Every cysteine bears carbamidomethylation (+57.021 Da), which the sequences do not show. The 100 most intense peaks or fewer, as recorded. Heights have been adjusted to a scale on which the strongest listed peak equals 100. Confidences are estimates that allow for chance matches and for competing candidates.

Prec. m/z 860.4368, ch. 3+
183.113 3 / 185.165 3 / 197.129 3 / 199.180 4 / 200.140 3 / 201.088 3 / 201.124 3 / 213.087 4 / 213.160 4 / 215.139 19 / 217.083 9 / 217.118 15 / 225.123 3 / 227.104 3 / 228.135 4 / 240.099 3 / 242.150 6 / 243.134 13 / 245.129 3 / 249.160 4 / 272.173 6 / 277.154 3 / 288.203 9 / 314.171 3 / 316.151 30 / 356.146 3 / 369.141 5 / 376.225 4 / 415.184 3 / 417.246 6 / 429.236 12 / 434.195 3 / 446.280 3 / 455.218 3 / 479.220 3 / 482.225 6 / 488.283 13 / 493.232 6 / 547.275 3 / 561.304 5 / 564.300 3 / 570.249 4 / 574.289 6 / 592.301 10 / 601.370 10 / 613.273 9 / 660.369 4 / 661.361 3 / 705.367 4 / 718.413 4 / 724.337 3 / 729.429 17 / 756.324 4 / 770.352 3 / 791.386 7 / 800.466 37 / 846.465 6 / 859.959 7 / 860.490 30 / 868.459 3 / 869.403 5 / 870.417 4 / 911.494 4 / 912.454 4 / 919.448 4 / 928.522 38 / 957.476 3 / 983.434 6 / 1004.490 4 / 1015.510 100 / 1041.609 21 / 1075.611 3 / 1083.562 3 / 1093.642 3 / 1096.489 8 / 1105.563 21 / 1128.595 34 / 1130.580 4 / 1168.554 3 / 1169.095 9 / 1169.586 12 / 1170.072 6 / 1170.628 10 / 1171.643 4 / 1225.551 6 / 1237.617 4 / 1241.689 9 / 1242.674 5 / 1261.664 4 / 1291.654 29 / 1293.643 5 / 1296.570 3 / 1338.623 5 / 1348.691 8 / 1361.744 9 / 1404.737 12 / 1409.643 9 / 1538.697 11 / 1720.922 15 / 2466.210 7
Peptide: LEGDSTELHDQIAELQAQIAELR, probability 99%
Mods: none
Formula: C109H179N31O41
Calculated mass: 2578.2875 Da
Source protein: Myosin-9a isoform X1 (myh9a, A0A8M2BD16)
Protein positions: 1057-1079
Order not fixed by the main ion series: G3-D4, S5-Q11, L22-R23
Peak identities:
* 215.139 = a_2
* 225.123 = b_2-H2O
* 243.134 = b_2
* 288.203 = y_2
* 314.171 = internal IAE
* 415.184 = b_4
* 417.246 = y_3
* 488.283 = y_4
* 601.370 = y_5
* 613.273 = b_11^2
* 729.429 = y_6
* 800.466 = y_7
* 911.494 = y_8-NH3
* 928.522 = y_8
* 1041.609 = y_9
* 1169.095 = y_21^2
* 1169.586 = y_21^2 13C
* 1225.551 = b_11
* 1241.689 = y_11
* 1338.623 = b_12
* 1409.643 = b_13
* 1538.697 = b_14
* 2466.210 = y_22

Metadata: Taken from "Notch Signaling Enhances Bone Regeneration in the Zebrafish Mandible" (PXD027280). This one is from Danio rerio. The study asks how Notch signaling affects bone regeneration after mandibular injury in zebrafish, using pharmacological Notch inhibition and conditional transgenic Notch stimulation. Proteomics of the regenerating mandible tissue was used to examine how Notch shapes the metabolic landscape of the callus. Sample conditions: material: regenerating mandible tissue. Peptides were produced with trypsin as the protease. Instrument | Q Exactive HF. Processing: isotope clusters collapsed and converted to charge 1; other peaks left as measured.